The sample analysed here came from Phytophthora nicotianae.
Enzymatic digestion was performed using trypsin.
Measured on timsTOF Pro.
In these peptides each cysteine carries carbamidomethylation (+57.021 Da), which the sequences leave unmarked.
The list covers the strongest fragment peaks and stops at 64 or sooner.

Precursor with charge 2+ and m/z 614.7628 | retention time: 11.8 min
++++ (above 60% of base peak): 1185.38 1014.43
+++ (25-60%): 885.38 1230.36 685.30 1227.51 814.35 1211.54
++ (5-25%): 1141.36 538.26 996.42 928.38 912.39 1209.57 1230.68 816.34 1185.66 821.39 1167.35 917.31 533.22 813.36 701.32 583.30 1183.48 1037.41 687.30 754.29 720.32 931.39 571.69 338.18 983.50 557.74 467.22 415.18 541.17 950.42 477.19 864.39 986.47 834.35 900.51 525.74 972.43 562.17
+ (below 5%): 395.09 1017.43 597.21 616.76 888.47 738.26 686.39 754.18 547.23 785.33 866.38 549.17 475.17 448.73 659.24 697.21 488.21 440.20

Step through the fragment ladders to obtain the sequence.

The 2+ precursor ion, m/z 614.7628, has neutral mass 1227.511 Da.

We read the y series from the C-terminus, starting from water plus a proton (19.018):
y2 338.18: +319.16 = tentatively R + Y, order unknown
y3 467.22: +129.04 = E
y4 538.26: +71.04 = A
y5 685.30: +147.04 = M(+15.99)
y6 814.35: +129.05 = E
y7 885.38: +71.03 = A
y8 1014.43: +129.05 = E
From the end of the y ladder to the whole peptide (MH+): 214.09 = tentatively D + V, order unknown

Combined: [214.09 Da]EAEM(+15.99)AE[319.16 Da]. These steps give only the mass of each gap.

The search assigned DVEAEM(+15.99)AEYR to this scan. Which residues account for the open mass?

214.09 Da is DV, whose residues add up to 214.095.
319.16 Da is YR, whose residues add up to 319.164.
The peptide's calculated mass is 1227.508 Da.

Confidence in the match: confident, 99%
Peak labels: [(338.18, "y_2"), (467.22, "y_3"), (538.26, "y_4"), (685.30, "y_5"), (814.35, "y_6"), (885.38, "y_7"), (1014.43, "y_8"), (415.18, "b_4"), (821.39, "y_7-CH4SO"), (950.42, "y_8-CH4SO"), (996.42, "y_8-H2O")]